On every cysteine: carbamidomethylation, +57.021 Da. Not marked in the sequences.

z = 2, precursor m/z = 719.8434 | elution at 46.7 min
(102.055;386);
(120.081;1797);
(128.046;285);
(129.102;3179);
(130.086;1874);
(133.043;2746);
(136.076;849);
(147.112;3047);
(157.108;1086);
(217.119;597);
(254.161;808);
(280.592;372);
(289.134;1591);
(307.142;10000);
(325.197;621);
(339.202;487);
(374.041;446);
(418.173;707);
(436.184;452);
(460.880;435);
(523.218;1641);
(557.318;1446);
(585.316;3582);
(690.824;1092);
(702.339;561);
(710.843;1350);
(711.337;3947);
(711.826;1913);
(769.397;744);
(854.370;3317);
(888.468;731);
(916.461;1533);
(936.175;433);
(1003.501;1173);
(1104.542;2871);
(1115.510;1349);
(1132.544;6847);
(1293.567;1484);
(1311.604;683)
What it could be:
- RPAPYPSFSECK (firm)
Modified residues: only the fixed ones
Elemental formula: C64H95N17O19S
Mass error: +0.8 ppm
Cleavages seen: 8 of 11
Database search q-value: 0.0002
Measured neutral mass: 1437.672 Da
Order taken from the database: R1-P2, P4-Y5, P6-S7
Peak labels: imm. E at 102.055; imm. F at 120.081; y1-H2O at 129.102; y1-NH3 at 130.086; imm. C(cam) at 133.043; imm. Y at 136.076; y1 at 147.112; b2 at 254.161; y2-H2O at 289.134; y2 at 307.142; b3 at 325.197; y3-H2O at 418.173; y3 at 436.184; y4 at 523.218; a5 at 557.318; b5 at 585.316; parent-H2O(2+) at 710.843; parent-NH3(2+) at 711.337; b7 at 769.397; y7 at 854.370; a8 at 888.468; b8 at 916.461; b9 at 1003.501; a10 at 1104.542; b10-NH3 at 1115.510; b10 at 1132.544

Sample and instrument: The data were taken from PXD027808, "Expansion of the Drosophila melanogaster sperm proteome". Biological source: Drosophila melanogaster. Sample details: strain: w1118; material: sperm from seminal vesicles; time: 7 days old; medium: cornmeal medium. Protease used: trypsin. Acquisition instrument: Q Exactive.